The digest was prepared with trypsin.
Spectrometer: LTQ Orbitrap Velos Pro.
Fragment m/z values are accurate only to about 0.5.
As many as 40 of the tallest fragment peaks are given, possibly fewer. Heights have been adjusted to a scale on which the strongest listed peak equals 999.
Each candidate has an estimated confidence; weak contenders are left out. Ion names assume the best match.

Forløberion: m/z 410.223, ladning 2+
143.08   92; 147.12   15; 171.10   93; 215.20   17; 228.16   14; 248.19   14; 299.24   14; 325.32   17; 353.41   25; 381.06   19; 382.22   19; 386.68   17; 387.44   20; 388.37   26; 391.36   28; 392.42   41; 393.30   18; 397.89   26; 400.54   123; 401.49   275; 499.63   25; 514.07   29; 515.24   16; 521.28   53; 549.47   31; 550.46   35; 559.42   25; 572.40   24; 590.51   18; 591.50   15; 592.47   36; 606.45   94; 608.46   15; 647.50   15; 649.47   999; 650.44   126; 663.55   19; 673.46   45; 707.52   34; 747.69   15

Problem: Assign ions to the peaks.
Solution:
521.28	y4
592.47	y5 +A
649.47	y6 +G
171.10	b2 +GI
299.24	b4 +GA
572.40	b6 +C(+57.02)L
673.46	b7 +T
143.08	a2
401.49	parent-H2O++
650.44	y6 iso1

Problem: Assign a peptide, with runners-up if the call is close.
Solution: GIGAC(+57.02)LTK, probability 98%

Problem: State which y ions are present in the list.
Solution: y4, y5 and y6.